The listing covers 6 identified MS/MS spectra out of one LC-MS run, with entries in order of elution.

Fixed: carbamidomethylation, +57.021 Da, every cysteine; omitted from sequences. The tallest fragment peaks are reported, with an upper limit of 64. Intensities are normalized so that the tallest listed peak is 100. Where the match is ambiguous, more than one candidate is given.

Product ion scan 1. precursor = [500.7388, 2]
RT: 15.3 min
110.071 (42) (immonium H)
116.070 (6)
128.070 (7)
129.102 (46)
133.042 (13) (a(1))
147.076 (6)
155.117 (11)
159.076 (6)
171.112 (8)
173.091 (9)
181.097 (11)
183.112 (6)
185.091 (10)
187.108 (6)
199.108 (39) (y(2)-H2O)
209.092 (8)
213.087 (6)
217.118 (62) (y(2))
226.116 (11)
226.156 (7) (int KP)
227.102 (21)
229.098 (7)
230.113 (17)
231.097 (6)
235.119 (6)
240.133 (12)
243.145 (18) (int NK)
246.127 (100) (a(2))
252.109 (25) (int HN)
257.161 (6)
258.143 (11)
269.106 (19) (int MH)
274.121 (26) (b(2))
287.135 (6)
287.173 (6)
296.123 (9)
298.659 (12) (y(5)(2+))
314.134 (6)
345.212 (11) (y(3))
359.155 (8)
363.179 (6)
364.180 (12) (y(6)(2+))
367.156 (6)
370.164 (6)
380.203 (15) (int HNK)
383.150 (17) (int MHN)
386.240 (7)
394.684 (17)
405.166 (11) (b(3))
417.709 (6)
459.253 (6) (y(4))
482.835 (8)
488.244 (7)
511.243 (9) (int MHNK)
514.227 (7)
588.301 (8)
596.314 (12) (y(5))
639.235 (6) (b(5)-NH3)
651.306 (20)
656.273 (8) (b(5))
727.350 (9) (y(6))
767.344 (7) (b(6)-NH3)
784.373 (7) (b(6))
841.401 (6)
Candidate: CLMHNKPT [almost certain, 98%]
Monoisotopic mass: 999.4630 Da
Intensity explained: 57%
Precursor neutral mass: 999.463 Da
Order taken from the database: C1-L2, P7-T8

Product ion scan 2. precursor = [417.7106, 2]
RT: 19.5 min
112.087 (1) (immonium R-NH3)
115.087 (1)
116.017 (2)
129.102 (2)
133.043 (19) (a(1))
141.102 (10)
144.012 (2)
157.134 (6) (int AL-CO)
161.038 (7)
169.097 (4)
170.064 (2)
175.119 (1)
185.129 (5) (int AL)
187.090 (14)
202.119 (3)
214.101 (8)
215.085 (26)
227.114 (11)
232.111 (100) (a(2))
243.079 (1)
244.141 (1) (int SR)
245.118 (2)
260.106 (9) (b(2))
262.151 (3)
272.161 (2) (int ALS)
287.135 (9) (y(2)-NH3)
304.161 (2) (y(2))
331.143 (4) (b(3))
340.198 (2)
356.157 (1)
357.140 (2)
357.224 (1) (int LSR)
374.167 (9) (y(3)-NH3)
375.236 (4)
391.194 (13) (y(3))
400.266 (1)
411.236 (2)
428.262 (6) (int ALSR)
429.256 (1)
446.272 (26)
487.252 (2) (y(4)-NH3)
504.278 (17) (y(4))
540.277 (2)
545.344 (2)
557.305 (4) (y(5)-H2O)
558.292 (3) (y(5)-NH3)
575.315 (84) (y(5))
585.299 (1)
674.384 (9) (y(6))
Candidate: CVALSRE [almost certain, 99%]
Monoisotopic mass: 833.4065 Da
Intensity explained: 68%
Precursor neutral mass: 833.407 Da
Order taken from the database: R6-E7

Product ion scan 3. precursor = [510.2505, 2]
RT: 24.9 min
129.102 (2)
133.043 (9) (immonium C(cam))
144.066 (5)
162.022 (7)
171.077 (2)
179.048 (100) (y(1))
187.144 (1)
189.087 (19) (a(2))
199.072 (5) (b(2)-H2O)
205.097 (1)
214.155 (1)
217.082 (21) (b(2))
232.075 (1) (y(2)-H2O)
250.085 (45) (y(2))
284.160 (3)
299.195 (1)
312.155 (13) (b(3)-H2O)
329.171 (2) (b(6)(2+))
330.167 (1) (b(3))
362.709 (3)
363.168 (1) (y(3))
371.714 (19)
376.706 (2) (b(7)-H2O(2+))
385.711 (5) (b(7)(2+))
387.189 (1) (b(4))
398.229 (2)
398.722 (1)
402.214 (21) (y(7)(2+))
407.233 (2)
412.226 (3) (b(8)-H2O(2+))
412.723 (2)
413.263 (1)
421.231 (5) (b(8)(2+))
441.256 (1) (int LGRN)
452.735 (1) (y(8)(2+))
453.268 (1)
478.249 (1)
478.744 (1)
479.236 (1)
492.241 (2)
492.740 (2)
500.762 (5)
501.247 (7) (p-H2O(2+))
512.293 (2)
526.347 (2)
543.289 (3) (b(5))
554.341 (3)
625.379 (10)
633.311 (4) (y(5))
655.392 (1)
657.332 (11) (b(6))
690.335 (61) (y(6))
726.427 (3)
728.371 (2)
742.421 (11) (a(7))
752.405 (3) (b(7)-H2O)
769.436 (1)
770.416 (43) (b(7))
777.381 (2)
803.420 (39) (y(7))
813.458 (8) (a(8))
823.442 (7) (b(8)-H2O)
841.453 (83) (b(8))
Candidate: DTLGRNIAC [almost certain, 99%]
Monoisotopic mass: 1018.4866 Da
Intensity explained: 85%
Precursor neutral mass: 1018.486 Da
Order taken from the database: none

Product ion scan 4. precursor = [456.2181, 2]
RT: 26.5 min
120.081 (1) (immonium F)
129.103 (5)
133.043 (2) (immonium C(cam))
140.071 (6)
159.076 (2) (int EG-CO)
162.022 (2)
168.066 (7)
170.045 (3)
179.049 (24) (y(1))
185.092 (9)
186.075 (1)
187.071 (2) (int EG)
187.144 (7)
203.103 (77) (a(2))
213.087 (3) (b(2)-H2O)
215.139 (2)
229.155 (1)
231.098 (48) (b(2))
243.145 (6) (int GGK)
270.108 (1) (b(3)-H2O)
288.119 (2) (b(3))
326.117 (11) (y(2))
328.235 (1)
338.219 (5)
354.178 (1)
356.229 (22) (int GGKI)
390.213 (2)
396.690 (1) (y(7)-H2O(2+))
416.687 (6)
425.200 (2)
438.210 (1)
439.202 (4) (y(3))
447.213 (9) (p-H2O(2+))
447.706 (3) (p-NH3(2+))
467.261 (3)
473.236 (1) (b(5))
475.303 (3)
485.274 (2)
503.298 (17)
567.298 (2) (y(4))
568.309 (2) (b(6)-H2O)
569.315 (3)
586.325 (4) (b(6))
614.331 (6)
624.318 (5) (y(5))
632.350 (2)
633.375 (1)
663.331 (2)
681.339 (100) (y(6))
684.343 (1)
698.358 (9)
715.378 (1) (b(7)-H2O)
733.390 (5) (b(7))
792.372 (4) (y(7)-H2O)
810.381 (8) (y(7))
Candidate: TEGGKIFC [almost certain, 99%]
Monoisotopic mass: 910.4219 Da
Intensity explained: 76%
Precursor neutral mass: 910.422 Da
Order taken from the database: none

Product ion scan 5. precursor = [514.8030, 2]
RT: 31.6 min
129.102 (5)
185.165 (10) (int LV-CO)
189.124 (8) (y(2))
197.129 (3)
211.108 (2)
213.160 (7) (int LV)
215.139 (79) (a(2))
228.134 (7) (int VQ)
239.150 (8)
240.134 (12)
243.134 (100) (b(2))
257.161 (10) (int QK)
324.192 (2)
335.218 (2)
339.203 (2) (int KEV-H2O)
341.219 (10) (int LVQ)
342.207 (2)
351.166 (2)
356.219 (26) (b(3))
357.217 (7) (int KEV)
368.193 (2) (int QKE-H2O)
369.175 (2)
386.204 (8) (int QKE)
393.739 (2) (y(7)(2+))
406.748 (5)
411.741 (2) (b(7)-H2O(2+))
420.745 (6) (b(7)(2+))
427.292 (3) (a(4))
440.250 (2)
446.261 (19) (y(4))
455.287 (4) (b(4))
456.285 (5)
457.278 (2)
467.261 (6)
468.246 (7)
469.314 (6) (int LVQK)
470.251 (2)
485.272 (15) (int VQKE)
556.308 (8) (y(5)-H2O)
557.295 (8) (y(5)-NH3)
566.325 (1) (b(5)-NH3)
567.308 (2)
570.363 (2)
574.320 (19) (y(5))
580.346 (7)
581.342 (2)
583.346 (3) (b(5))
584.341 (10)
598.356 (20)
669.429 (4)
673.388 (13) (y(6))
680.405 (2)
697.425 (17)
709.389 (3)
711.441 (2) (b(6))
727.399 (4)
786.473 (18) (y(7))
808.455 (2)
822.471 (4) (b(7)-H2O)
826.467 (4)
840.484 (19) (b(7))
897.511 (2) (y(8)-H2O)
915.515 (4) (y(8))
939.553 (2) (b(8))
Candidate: LELVQKEVA [almost certain, 99%]
Monoisotopic mass: 1027.5914 Da
Intensity explained: 75%
Precursor neutral mass: 1027.591 Da
Order taken from the database: none

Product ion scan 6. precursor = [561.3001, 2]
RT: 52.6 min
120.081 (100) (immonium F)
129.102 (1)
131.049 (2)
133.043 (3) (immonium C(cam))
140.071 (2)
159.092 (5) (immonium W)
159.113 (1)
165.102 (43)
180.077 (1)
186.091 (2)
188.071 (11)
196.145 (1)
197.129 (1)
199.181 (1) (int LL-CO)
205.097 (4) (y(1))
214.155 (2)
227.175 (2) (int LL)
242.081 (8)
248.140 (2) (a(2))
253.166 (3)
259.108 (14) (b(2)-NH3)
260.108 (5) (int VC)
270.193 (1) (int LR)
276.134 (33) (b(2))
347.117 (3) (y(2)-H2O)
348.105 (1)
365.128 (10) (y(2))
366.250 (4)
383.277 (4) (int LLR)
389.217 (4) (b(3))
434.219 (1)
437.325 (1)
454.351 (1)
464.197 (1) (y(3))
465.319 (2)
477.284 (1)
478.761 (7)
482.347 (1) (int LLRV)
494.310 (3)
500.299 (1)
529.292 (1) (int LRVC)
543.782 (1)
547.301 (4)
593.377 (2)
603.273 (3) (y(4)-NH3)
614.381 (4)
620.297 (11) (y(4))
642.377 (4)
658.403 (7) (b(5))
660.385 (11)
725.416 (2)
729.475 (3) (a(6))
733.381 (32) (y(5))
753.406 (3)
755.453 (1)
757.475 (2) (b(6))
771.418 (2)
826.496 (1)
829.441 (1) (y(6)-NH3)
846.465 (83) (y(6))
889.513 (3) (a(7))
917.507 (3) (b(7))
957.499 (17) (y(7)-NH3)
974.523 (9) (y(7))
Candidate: FQLLRVCW [almost certain, 99%]
Monoisotopic mass: 1120.5852 Da
Intensity explained: 73%
Precursor neutral mass: 1120.586 Da
Order taken from the database: none

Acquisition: The sample: run type: standard. The fragments were produced by HCD. These are synthetic peptides, not a digest.